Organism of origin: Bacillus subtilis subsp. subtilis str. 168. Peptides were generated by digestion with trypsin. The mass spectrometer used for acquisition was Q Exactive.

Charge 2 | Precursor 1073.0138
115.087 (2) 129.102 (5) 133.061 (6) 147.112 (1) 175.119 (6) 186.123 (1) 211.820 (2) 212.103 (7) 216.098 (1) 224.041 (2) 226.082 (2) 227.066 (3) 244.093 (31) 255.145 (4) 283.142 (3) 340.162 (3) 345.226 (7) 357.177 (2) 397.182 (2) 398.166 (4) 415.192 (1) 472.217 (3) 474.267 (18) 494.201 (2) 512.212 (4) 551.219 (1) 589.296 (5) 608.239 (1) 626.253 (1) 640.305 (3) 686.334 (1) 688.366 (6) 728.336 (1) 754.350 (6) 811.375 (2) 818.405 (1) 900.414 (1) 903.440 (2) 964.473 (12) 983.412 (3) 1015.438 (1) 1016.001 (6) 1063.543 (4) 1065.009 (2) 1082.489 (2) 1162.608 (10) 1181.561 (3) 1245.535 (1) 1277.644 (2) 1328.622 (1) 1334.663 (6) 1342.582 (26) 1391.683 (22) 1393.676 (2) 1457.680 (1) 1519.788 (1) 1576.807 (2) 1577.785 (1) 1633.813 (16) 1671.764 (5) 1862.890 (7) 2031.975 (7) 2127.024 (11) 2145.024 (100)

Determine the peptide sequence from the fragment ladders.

Precursor (2+) at m/z 1073.0138: neutral mass 2144.013 Da.

Start at 19.018 (water plus a proton) and follow the y series from the C-terminus:
y1 175.119: +156.101 = R
y3 345.226: +170.107 = a gap consistent with A + V, or G + L/I
y4 474.267: +129.041 = E
y5 589.296: +115.029 = D
y6 688.366: +99.070 = V
y8 964.473: +276.107 = a gap consistent with E + F
y9 1063.543: +99.070 = V
y10 1162.608: +99.065 = V
y11 1277.644: +115.036 = D
y12 1334.663: +57.019 = G
y13 1391.683: +57.020 = G
y14 1519.788: +128.105 = K
y15 1576.807: +57.019 = G
y16 1633.813: +57.006 = G
y 1862.890: +229.077 = a gap consistent with D + N
Delta (MH+ - last y): 282.13 = a gap of unknown composition

b ladder (N-terminus first), start = proton (1.007):
b 212.103: +211.096 = a gap consistent with N + P
b 283.142: +71.039 = A
b 340.162: +57.020 = G
b 397.182: +57.020 = G
b 512.212: +115.030 = D
b 626.253: +114.041 = tentatively N, or G + G
b 754.350: +128.097 = K
b 811.375: +57.025 = G
b 983.412: +172.037 = a gap consistent with D + G
b 1082.489: +99.077 = V
b 1181.561: +99.072 = V
b 1328.622: +147.061 = F
b 1457.680: +129.058 = E
b 1671.764: +214.084 = a gap consistent with D + V

These steps get as far as {211.096}AGGDGGKGGDVVFEVDE{170.107}R, leaving the gaps open.

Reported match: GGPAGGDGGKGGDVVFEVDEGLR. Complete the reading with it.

Gap 211.096 -> GGP (211.096)
Gap 170.107 -> GL (170.106)
Total: 2144.013 Da calculated, 2144.013 Da from the precursor.

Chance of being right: 99%
Annotation:
y1: 175.119
int(GK): 186.123
b3: 212.103
a4: 255.145
b4: 283.142
b5: 340.162
y3: 345.226
b6: 397.182
int(PAGGD): 398.166
y4: 474.267
b7-18: 494.201
b7: 512.212
b8-18: 551.219
y5: 589.296
b9-18: 608.239
b9: 626.253
y6: 688.366
b10: 754.350
b11: 811.375
y18(2+): 903.440
y8: 964.473
b13: 983.412
y21(2+): 1016.001
y9: 1063.543
b14: 1082.489
y10: 1162.608
b15: 1181.561
y11: 1277.644
b16: 1328.622
y12: 1334.663
y13: 1391.683
b17: 1457.680
y14: 1519.788
y15: 1576.807
y16: 1633.813
b19: 1671.764
y19: 1862.890
p: 2145.024